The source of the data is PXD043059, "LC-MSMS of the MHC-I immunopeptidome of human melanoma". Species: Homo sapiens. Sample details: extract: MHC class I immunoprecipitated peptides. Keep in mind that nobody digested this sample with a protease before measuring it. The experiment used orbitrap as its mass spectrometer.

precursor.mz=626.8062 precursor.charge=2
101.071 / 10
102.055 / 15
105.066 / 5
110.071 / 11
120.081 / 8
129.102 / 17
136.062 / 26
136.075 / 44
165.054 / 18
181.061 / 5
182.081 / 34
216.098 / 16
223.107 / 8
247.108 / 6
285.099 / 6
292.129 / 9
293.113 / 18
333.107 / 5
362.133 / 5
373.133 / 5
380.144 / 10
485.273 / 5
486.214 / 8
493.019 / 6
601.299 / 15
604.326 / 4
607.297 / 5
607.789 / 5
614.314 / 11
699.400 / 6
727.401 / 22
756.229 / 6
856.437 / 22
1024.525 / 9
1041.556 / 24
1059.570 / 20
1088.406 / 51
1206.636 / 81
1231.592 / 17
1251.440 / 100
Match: KINEELESQY
Probability: 99%
PTMs: none; Elemental formula: C54H85N13O21; Precursor mass error: -0.4 ppm; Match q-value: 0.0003
Annotation: 182.08 -> y1; 485.27 -> b4; 614.31 -> b5; 727.40 -> b6; 856.44 -> b7; 292.13 -> y2-H2O; 293.11 -> y2-NH3; 380.14 -> y3-NH3; 699.40 -> a6; 373.13 -> internal NEE; 101.07 -> immonium Q; 102.06 -> immonium E; 136.08 -> immonium Y